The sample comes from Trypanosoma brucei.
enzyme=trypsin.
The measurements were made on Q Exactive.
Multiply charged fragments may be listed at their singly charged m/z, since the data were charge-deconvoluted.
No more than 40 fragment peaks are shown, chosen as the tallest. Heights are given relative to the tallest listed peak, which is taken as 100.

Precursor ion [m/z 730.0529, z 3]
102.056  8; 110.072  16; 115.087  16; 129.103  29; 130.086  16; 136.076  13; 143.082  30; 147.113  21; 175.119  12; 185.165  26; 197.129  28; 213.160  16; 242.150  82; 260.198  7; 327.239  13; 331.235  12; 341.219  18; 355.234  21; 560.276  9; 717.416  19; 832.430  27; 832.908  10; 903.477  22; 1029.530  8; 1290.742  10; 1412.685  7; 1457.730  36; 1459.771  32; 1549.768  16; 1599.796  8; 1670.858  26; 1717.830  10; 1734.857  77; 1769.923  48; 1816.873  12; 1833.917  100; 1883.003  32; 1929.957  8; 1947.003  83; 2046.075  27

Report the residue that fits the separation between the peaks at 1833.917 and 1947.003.
The spacing of 113.086 matches leucine or isoleucine (L/I), whose residue mass is 113.084.

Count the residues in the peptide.
21 residues in total.

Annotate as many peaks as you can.
1833.917 is y17, 1947.003 is y18, 242.150 is b3, 1734.857 is y16, 1769.923 is y17-CH4SO, 1883.003 is y18-CH4SO, 143.082 is b2, 129.103 is y1-H2O, 2046.075 is y19, 1670.858 is y16-CH4SO, 185.165 is int(VI-CO), 903.477 is y9, 355.234 is b4, 147.113 is y1, 717.416 is y7, 110.072 is immonium H, 130.086 is y1-NH3, 213.160 is int(VI), 1549.768 is y14, 115.087 is a2, 136.076 is immonium Y, 327.239 is a4, 331.235 is y3, 1717.830 is y16-NH3, 102.056 is immonium E, 260.198 is y2

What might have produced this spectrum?
AAVIVANHYAM(ox)KADSGLEALK
Assignment confidence: almost certain, 99%
Runners-up: nothing close